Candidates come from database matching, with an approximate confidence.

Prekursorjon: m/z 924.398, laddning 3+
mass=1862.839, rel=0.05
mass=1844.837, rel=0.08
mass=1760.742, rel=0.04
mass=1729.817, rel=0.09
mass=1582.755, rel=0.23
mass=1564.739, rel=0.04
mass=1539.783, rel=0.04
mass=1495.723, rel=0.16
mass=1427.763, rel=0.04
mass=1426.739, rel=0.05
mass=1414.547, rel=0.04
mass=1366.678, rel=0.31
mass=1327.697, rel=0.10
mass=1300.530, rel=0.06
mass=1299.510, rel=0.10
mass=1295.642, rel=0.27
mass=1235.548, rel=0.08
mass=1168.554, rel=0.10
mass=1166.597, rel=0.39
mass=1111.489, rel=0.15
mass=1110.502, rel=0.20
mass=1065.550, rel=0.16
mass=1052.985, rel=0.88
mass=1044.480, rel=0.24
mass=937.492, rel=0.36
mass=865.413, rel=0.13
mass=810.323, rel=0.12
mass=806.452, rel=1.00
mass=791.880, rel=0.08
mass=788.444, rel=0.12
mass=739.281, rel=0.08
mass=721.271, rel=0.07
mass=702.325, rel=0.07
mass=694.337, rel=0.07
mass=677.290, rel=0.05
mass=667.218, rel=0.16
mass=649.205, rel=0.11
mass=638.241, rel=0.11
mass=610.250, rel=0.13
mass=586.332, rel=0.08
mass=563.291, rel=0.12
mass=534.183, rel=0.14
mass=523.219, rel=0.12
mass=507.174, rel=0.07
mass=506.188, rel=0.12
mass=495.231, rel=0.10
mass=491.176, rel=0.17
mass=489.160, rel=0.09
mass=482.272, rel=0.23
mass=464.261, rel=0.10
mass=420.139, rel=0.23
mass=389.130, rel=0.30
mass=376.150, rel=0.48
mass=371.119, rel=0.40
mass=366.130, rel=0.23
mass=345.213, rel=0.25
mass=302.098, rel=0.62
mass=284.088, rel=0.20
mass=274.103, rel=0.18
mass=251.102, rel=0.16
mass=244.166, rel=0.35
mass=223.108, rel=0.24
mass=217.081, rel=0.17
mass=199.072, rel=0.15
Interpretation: DGESYDPYDFSEAETQMPQVHTPK (99%)
Mods: none
Theoretical neutral mass: 2770.1705 Da
Explained intensity: 83%
Bonds covered: 17 of 23
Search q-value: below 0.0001
Source protein: DNA replication licensing factor MCM3 (Mcm3, P25206)
Protein positions: 698-721
Precursor neutral mass: 2770.172 Da
Residues whose order the peaks leave open: D1-E3, P7-Y8, P18-V20, P23-K24
Ion assignments:
| m/z | ion |
|---|---|
| 199.072 | internal-ES-H2O |
| 217.081 | internal-ES |
| 223.108 | internal-SY-CO |
| 244.166 | y2+ |
| 251.102 | internal-SY |
| 274.103 | a3+ |
| 284.088 | b3-H2O+ |
| 302.098 | b3+ |
| 345.213 | y3+ |
| 366.130 | internal-SYD |
| 371.119 | b4-H2O+ |
| 376.150 | internal-YDP |
| 389.130 | b4+ |
| 464.261 | y4-H2O+ |
| 482.272 | y4+ |
| 491.176 | internal-DPYD |
| 523.219 | internal-PYDF |
| 534.183 | b5-H2O+ |
| 563.291 | internal-PQVHT |
| 610.250 | internal-PYDFS |
| 649.205 | b6-H2O+ |
| 667.218 | b6+ |
| 788.444 | y7-H2O+ |
| 791.880 | y14++ |
| 806.452 | y7+ |
| 865.413 | y15++ |
| 937.492 | y8+ |
| 1044.480 | y18-NH3++ |
| 1052.985 | y18++ |
| 1065.550 | y9+ |
| 1110.502 | y19++ |
| 1166.597 | y10+ |
| 1235.548 | y21++ |
| 1295.642 | y11+ |
| 1366.678 | y12+ |
| 1495.723 | y13+ |
| 1564.739 | y14-H2O+ |
| 1582.755 | y14+ |
| 1729.817 | y15+ |
| 1844.837 | y16+ |

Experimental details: Sample from Mus musculus. Experimental condition: material: nuclear extract; extract: GFP-trap immunoprecipitate. Protease used: trypsin. Measured on Q Exactive HF-X (HCD).